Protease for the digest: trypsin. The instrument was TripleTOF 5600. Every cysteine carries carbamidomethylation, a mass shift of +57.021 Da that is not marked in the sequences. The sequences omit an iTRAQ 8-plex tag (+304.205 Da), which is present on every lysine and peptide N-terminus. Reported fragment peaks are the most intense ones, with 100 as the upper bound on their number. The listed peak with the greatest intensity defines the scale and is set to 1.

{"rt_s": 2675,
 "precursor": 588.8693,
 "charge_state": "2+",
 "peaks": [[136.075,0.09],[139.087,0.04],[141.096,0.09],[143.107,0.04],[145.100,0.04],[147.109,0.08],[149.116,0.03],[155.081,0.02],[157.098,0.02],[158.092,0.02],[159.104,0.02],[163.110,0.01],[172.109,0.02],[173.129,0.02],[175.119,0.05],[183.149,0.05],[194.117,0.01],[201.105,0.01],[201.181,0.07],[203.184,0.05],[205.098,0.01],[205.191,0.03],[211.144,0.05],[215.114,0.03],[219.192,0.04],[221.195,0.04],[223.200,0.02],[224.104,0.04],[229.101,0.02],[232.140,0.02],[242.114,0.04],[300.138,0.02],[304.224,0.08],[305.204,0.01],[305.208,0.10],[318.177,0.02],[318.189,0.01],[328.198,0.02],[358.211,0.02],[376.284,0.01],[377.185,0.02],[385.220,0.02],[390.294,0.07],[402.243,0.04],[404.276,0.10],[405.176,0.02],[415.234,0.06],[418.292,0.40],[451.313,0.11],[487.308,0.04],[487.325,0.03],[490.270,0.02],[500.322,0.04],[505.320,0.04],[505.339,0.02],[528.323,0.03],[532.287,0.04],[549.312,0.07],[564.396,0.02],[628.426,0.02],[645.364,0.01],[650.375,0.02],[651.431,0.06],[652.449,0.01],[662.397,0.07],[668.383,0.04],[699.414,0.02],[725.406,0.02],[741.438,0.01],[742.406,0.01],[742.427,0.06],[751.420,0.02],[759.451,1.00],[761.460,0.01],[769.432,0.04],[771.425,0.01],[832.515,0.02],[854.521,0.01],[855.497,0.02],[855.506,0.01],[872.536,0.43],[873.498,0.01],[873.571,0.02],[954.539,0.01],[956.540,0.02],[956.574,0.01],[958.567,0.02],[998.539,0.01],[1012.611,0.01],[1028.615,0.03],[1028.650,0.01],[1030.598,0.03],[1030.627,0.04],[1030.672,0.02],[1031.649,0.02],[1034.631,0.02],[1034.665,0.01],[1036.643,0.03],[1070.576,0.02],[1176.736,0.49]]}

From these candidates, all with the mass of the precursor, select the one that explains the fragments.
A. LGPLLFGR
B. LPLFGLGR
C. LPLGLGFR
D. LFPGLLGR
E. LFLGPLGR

B, sequence LPLFGLGR.

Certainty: 99%
Assignments: 759.451 = y7, 1176.736 = precursor, 418.292 = b1, 390.294 = a1, 549.312 = y5, 662.397 = y6, 742.427 = y7-NH3, 415.234 = internal PLFG, 175.119 = y1, 402.243 = y4, 532.287 = y5-NH3, 215.114 = y2-NH3, 158.092 = y1-NH3, 385.220 = y4-NH3, 358.211 = internal PLF, 628.426 = b3, 832.515 = b5, 232.140 = y2, 318.177 = internal LFG, 328.198 = y3-NH3, 645.364 = y6-NH3